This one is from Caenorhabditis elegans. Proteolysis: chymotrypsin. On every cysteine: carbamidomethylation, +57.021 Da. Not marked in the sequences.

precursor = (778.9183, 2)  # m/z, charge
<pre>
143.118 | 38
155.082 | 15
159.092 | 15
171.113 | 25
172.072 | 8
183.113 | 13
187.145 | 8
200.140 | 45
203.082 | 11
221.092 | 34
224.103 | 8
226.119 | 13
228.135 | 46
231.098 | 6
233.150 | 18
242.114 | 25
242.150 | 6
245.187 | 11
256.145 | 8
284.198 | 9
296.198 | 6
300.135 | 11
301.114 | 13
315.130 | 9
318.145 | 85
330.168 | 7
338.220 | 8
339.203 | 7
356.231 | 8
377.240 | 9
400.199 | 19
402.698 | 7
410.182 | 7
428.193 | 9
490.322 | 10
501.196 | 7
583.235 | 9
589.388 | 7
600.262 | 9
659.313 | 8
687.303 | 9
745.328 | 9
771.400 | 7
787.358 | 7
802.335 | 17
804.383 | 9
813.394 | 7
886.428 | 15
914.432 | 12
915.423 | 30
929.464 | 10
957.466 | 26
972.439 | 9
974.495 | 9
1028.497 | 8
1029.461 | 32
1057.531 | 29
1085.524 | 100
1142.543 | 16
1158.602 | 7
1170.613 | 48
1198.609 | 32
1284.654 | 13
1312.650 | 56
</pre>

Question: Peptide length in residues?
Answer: 14 residues long.

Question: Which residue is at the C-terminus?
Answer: Leucine or isoleucine (L/I).

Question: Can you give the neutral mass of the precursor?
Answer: A neutral mass of 1555.822 Da follows from (m/z − 1.00728) × 2.

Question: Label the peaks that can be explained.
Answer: 245.19 (y2); 171.11 (b2); 284.20 (b3); 771.40 (b7); 886.43 (b8); 957.47 (b9); 1085.52 (b10); 1198.61 (b11); 1312.65 (b12); 143.12 (a2); 929.46 (a9); 1057.53 (a10); 1170.61 (a11); 1284.65 (a12); 315.13 (internal DAQ); 330.17 (internal IDT)

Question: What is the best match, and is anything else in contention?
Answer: GIIDTDRDAQINIL
Conf.: 0.99

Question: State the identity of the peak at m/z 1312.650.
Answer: m/z: 1312.650 | Ion: b12 | Description: the first 12 residues (GIIDTDRDAQIN), charge 1+

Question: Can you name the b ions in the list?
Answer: b2, b3, b7, b8, b9, b10, b11 and b12.